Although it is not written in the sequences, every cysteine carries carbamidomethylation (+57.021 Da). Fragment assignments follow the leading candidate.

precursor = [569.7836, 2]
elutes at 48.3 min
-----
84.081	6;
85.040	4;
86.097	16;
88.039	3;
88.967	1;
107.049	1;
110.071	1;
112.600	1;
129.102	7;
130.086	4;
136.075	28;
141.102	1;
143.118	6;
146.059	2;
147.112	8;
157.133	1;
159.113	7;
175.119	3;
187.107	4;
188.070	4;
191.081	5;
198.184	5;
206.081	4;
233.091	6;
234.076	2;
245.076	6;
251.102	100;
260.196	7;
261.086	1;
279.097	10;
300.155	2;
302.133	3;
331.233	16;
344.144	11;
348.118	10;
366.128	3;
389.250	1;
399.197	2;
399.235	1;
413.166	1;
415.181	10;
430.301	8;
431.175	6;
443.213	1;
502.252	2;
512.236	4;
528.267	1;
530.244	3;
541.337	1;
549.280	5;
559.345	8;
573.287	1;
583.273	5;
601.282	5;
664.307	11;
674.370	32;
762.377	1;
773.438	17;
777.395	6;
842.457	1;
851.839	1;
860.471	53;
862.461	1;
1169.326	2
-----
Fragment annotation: y1 +K at 147.112; y2 +L at 260.196; y3 +A at 331.233; y4 +V at 430.301; y5 +E at 559.345; y6 +D at 674.370; y7 +V at 773.438; y8 +S at 860.471; b2 +DY at 279.097; b3 +S at 366.128; y1-H2O at 129.102; y1-NH3 at 130.086; y5-H2O at 541.337; y8-H2O at 842.457; b2-H2O at 261.086; b3-H2O at 348.118; a1 at 88.039; a2 at 251.102; int SV-CO at 159.113; int SV at 187.107; int DE at 245.076; int EVA at 300.155; int SVD at 302.133; int VDE at 344.144; int DEVA at 415.181; int SVDE at 431.175; int VDEV at 443.213; Imm-K-NH3 at 84.081; Imm-L/I at 86.097; Imm-Y at 136.075
Rank 1: DYSVDEVALK [confident, 99%]
Molecular formula: C50H79N11O19; Precursor neutral mass: 1137.553 Da; Order not shown by the fragments: D1-Y2

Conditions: Material from Schistosoma mansoni was analysed. Recorded for this sample: material: esophageal fragment of adult worm; time: adult, 45 days after mouse infection. Cleavage enzyme: trypsin. Mass spectrometer: Q Exactive HF.